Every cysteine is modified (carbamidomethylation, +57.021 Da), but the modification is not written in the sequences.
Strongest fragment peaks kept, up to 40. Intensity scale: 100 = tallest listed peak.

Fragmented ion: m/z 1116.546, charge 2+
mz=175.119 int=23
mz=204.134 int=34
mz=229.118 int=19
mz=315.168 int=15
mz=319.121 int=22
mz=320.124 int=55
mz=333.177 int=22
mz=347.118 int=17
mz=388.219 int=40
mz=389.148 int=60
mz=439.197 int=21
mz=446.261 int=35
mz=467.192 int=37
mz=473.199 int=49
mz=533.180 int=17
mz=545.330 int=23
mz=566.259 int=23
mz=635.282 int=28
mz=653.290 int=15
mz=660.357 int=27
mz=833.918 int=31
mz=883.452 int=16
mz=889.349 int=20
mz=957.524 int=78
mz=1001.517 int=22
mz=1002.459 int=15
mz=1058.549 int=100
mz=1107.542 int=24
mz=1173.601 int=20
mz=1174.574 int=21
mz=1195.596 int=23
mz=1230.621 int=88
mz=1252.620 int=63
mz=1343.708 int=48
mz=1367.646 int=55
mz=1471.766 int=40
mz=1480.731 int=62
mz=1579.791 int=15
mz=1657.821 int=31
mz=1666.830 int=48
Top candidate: GDFFVSVLDGHGGWQAAELAR
How sure: 0.99
Runners-up: -
Mods: none; Calculated monoisotopic mass: 2231.0760 Da; Backbone bonds with an ion: 10 of 20; Precursor neutral mass: 2231.077 Da; Order not shown by the fragments: G1-F3, H11-G12, G13-A20
Peak assignments:
175.119  y1
1001.517  y9
1195.596  y11
1252.620  y12
1367.646  y13
1480.731  y14
1579.791  y15
1666.830  y16
833.918  y16++
883.452  y17++
320.124  b3
467.192  b4
566.259  b5
653.290  b6
635.282  b6-H2O
439.197  a4
1107.542  p-H2O++
229.118  internal LD

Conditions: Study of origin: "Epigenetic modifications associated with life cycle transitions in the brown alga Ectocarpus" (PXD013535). The sample material stems from Ectocarpus siliculosus. Sample details: strain: Ec32; material: histones from isolated nuclei; extract: acid-extracted histones, SDS-PAGE gel band, protease digest. Digestion was done with trypsin. Acquired on Q Exactive HF-X with HCD.